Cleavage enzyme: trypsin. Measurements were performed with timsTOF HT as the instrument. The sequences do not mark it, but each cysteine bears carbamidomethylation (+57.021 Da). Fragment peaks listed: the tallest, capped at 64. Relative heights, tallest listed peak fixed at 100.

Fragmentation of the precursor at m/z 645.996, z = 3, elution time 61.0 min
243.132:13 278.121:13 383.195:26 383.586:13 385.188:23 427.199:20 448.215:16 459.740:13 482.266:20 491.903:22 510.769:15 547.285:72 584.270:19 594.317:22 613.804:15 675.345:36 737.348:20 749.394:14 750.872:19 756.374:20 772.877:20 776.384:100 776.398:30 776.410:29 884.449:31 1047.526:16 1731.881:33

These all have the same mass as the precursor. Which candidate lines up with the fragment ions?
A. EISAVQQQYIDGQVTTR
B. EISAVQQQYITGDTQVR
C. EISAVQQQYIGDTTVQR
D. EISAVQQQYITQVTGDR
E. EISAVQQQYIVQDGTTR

Choice D (EISAVQQQYITQVTGDR).

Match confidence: confident, 99%
Fragment annotation:
* 243.132 = b2
* 383.195 = b4-H2O
* 448.215 = y4
* 482.266 = b5-H2O
* 547.285 = y5
* 675.345 = y6
* 756.374 = b7
* 776.384 = y7
* 884.449 = b8
* 1047.526 = b9